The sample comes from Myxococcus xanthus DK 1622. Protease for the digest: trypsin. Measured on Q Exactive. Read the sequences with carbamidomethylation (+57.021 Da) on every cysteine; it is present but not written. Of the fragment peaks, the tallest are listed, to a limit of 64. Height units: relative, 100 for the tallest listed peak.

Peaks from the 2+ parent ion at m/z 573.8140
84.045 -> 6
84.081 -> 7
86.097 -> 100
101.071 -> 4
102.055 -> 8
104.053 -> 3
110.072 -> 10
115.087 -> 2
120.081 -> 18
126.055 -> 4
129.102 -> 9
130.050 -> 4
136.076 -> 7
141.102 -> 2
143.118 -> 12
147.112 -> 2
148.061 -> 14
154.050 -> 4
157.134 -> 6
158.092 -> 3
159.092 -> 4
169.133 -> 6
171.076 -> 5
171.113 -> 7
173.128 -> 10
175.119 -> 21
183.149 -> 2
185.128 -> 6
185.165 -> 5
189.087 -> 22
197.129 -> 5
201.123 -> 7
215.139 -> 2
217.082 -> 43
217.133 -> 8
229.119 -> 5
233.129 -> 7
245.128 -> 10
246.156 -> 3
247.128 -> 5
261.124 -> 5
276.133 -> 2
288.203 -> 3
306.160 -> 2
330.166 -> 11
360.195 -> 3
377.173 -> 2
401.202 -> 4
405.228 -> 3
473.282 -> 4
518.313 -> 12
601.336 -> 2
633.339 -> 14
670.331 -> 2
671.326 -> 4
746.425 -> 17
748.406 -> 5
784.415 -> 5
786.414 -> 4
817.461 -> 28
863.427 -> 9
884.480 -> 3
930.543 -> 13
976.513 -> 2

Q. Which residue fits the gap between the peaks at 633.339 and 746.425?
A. The spacing comes out at 113.086. That corresponds to leucine or isoleucine (L/I), residue mass 113.084.

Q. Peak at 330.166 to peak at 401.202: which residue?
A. The spacing of 71.036 matches alanine (A), whose residue mass is 71.037.

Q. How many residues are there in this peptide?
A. It contains 10 residues.

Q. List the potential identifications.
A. SEIALDLVMR, almost certain

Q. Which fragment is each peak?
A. 86.10 imm L/I | 217.08 b2+ | 817.46 y7+ | 189.09 a2+ | 175.12 y1+ | 746.43 y6+ | 633.34 y5+ | 930.54 y8+ | 518.31 y4+ | 330.17 b3+ | 102.06 imm E | 201.12 internal LD-CO | 157.13 internal IA-CO | 185.13 internal IA | 84.05 imm E-H2O | 229.12 internal LD | 401.20 b4+ | 104.05 imm M | 158.09 y1-NH3+ | 405.23 y3+ | 306.16 y2+

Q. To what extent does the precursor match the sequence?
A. Calculated m/z 573.8130 implies an error of +1.7 ppm.

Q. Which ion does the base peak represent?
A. That's imm L/I at m/z 86.097, in other words the immonium ion of leucine or isoleucine.

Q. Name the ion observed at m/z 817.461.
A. What appears at m/z 817.461 is y7+, namely the last 7 residues (ALDLVMR), charge 1+.

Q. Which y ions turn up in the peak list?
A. y1, y2, y3, y4, y5, y6, y7 and y8.